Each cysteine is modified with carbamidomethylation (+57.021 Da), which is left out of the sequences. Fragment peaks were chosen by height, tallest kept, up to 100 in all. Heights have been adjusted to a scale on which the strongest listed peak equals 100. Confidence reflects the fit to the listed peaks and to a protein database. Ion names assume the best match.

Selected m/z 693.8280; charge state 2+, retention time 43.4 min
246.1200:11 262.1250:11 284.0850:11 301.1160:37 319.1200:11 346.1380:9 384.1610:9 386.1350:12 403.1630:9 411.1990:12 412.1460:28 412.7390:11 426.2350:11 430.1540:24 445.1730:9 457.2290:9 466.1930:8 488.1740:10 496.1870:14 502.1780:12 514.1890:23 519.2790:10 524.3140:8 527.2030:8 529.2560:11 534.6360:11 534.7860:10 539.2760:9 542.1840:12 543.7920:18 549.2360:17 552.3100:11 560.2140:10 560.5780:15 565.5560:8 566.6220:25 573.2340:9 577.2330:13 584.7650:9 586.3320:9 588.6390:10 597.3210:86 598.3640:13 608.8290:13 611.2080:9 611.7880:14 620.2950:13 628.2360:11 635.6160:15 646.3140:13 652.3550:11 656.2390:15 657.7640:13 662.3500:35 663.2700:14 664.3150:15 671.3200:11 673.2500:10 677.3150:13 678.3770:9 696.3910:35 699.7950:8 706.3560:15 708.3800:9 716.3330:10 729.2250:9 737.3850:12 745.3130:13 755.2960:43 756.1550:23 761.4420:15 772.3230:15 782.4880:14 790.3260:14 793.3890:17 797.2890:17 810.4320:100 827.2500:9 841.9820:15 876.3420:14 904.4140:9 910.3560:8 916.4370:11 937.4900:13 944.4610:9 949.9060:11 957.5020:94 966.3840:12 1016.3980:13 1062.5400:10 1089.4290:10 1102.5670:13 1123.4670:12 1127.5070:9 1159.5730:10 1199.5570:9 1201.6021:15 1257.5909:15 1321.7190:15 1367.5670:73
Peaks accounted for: [(284.09, "b3-H2O"), (412.15, "b4-H2O"), (430.15, "b4"), (577.23, "b5"), (597.32, "y5"), (620.30, "y11-H2O++"), (673.25, "b6-H2O"), (678.38, "y6-H2O"), (696.39, "y6"), (772.32, "b7-H2O"), (790.33, "b7"), (810.43, "y7"), (957.50, "y8"), (1123.47, "b10-H2O"), (1257.59, "y11")]
Suggested sequence: EGDQFNVSYTVK
How sure: high
Runners-up: -
Formula: C61H91N15O22 | Error: -3.5 ppm | Bonds covered: 5 of 11 | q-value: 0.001 | Cleavage: one end was not made by the enzyme | Order taken from the database: G2-Q4, S8-K12

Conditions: Digestion: trypsin. Instrument used: timsTOF Pro.